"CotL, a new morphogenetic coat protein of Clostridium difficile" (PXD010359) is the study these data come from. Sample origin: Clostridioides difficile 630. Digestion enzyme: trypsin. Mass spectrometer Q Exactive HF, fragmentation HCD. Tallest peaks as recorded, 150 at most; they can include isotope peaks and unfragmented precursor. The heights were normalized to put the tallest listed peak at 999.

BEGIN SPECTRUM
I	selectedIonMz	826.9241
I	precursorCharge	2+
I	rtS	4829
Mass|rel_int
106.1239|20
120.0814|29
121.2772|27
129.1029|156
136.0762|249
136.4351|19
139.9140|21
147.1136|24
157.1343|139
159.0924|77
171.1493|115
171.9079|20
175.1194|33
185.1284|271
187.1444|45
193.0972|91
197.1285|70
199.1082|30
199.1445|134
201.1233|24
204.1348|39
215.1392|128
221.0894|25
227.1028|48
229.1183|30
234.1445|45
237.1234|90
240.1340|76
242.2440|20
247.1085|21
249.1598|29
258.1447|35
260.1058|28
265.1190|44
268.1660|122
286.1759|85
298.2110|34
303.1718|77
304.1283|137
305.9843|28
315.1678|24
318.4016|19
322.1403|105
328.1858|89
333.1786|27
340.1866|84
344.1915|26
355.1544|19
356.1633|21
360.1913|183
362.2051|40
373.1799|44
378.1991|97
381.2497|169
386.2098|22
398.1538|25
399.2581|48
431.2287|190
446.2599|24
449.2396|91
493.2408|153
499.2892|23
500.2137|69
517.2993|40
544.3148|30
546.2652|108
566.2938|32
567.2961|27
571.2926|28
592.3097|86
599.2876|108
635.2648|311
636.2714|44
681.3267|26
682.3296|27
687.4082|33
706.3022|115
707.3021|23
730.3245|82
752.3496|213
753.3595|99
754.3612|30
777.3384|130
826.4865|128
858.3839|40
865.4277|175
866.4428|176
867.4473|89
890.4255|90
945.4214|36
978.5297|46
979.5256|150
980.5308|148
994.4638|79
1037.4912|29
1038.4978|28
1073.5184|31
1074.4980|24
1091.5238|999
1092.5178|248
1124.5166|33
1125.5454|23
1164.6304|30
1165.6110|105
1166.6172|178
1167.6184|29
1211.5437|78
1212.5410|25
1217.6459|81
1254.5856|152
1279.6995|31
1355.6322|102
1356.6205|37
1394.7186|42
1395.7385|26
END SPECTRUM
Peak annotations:
mz,ion
147.11,y1+
234.14,y2+
362.21,y3+
493.24,y4+
592.31,y5+
752.35,y6+
865.43,y7+
994.46,y8+
1091.52,y9+
546.27,y9++
1254.59,y10+
1355.63,y11+
185.13,b2+
298.21,b3+
399.26,b4+
129.10,y1-H2O+
344.19,y3-H2O+
1073.52,y9-H2O+
1074.50,y9-NH3+
381.25,b4-H2O+
544.31,b5-H2O+
157.13,a2+
268.17,internal AIT-H2O
286.18,internal AIT
340.19,internal PEI
360.19,internal ITY-H2O
378.20,internal ITY
449.24,internal AITY
500.21,internal PEIC(+57.02)
599.29,internal PEIC(+57.02)V
730.32,internal PEIC(+57.02)VM
136.08,imm(Y)
753.36,y6+ iso1
754.36,y6+ iso2
1092.52,y9+ iso1
Peptide matches:
- LAITYPEIC(+57.02)VMQSK - almost certain
Matched intensity: 49%
Bonds covered: 12 of 13
From protein: Pyruvate, phosphate dikinase (ppdK, Q181Z4)
Protein positions: 670-683
Neutral mass: 1651.834 Da
Order not fixed by the main ion series: L1-A2
Probably co-isolated: VVELSSFIAAPC(+57.02)C(+57.02)AK, charge 2, m/z 826.41; its peaks: b2+ 199.14, b3+ 328.19, y5+ 635.26, y6+ 706.30, y7+ 777.34, y8+ 890.43, y9+ 1037.49, y10+ 1124.52